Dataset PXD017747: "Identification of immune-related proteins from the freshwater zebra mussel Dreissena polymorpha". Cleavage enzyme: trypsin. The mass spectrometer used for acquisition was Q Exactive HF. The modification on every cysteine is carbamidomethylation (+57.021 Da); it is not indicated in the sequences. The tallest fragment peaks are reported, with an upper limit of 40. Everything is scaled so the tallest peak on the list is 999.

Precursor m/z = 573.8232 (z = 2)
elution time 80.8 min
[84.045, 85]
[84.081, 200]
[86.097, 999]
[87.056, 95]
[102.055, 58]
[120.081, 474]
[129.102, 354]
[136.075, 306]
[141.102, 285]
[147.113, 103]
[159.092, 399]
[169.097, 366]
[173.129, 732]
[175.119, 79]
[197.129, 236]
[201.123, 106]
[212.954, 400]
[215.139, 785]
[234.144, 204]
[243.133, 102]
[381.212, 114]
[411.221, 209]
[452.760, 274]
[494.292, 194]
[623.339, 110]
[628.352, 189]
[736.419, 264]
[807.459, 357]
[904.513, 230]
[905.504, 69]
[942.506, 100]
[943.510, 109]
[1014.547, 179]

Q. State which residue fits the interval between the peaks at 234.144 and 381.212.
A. The gap comes to 147.068. The residue that fits is phenylalanine (F), residue mass 147.068.

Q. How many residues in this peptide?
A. 10 amino acid residues.

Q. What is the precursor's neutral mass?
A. Result 1145.632 Da; calc: (m/z − 1.00728) × 2.

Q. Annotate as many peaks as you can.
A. 147.113 y1, 234.144 y2, 381.212 y3, 494.292 y4, 623.339 y5, 736.419 y6, 807.459 y7, 904.513 y8, 452.760 y8(2+), 243.133 b2, 411.221 b4, 129.102 y1-H2O, 102.055 a1, 215.139 a2, 141.102 int(PA-CO), 169.097 int(PA), 84.045 E-H2O immonium, 84.081 K-NH3 immonium, 86.097 L/I immonium, 120.081 F immonium

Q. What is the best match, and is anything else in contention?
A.
1. ELPALEIFSK	very strong

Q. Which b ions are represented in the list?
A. b2 and b4.